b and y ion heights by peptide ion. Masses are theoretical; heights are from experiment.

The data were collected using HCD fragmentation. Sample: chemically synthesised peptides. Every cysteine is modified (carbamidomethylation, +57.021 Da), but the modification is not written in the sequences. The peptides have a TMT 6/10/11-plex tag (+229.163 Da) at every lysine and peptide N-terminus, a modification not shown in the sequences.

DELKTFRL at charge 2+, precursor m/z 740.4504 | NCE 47
288.203 110 y(2)
345.197 779 b(1)
435.271 80 y(3)
447.292 40 y(5)^2
472.794 40 b(4)^2
474.240 999 b(2)
536.319 60 y(4)
587.324 440 b(3)
596.853 40 b(6)^2
893.577 120 y(5)
1006.661 70 y(6)
1135.704 100 y(7)

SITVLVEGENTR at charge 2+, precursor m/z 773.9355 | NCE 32
175.119 400 y(1)
276.167 90 y(2)
317.202 719 b(1)
390.210 410 y(3)
430.286 659 b(2)
519.252 40 y(4)
531.334 619 b(3)
576.274 999 y(5)
630.402 759 b(4)
705.316 320 y(6)
743.486 909 b(5)
804.385 380 y(7)
842.555 609 b(6)
917.469 659 y(8)
971.597 579 b(7)
1016.537 390 y(9)
1028.619 130 b(8)
1117.585 849 y(10)
1157.661 250 b(9)
1230.669 390 y(11)
1271.704 90 b(10)
1372.752 130 b(11)

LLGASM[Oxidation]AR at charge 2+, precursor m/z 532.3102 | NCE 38
175.119 949 y(1)
246.156 270 y(2)
343.254 999 b(1)
456.338 420 b(2)
513.360 350 b(3)
584.397 490 b(4)
608.282 130 y(6)
671.429 529 b(5)
721.366 180 y(7)
818.464 90 b(6)
889.501 40 b(7)

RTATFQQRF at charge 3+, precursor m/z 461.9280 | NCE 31
166.086 210 y(1)
193.639 190 b(1)^2
244.163 130 b(2)^2
322.187 70 y(2)
330.206 90 b(4)^2
363.190 60 y(5)^2
403.740 330 b(5)^2
450.246 559 y(3)
467.769 809 b(6)^2
531.798 470 b(7)^2
578.305 999 y(4)
725.373 609 y(5)
806.472 70 b(5)
826.421 270 y(6)
897.458 180 y(7)
934.531 80 b(6)
998.505 90 y(8)

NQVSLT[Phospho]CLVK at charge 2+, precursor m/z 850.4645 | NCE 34
344.213 270 b(1)
376.276 999 y(1)
472.272 619 b(2)
475.344 280 y(2)
571.340 559 b(3)
588.428 130 y(3)
658.372 320 b(4)
748.459 350 y(4)
771.456 220 b(5)

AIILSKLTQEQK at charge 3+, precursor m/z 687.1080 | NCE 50
301.207 999 b(1)
376.276 180 y(1)
414.291 739 b(2)
504.334 110 y(2)
527.375 450 b(3)
542.878 40 b(6)^2
599.420 10 b(7)^2
633.377 60 y(3)
640.460 200 b(4)
727.492 90 b(5)
761.435 30 y(4)
862.483 60 y(5)
975.567 30 y(6)

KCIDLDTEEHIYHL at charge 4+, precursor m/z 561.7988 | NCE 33
132.102 160 y(1)
269.161 240 y(2)
294.218 60 b(1)^2
341.687 220 y(5)^2
374.233 50 b(2)^2
406.208 90 y(6)^2
430.775 60 b(3)^2
432.224 210 y(3)
470.730 20 y(7)^2
488.289 509 b(4)^2
521.254 140 y(8)^2
544.831 140 b(5)^2
545.308 200 y(4)
567.296 779 b(10)^3
587.428 20 b(1)
602.344 999 b(6)^2
604.990 250 b(11)^3
652.868 270 b(7)^2
659.345 170 b(12)^3
682.367 130 y(5)
705.031 50 b(13)^3
717.389 400 b(8)^2
781.910 599 b(9)^2
811.410 60 y(6)
850.440 130 b(10)^2
906.982 30 b(11)^2
940.452 20 y(7)
988.514 30 b(12)^2